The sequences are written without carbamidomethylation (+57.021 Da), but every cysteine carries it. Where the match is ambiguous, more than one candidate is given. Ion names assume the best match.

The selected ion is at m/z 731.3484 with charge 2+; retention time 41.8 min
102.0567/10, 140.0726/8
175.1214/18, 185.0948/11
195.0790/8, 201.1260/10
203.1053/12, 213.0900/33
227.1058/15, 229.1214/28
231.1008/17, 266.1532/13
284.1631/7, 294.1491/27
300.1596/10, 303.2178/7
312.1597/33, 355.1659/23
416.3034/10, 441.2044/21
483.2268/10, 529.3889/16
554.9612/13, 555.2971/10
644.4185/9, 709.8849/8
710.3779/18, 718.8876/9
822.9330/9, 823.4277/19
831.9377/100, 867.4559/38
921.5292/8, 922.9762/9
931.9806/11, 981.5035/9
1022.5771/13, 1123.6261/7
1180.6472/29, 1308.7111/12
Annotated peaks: nothing assigned
Proposed peptide: VDHEAFEIEMNK, low, 60%
Precursor neutral mass: 1460.682 Da

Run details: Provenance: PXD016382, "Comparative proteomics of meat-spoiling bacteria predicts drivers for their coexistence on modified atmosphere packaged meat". The sample: material: bacterial cells; medium: meat simulation medium; time: exponential growth phase. The proteins had been digested by trypsin. MS instrument: Q Exactive HF-X | fragmentation: HCD.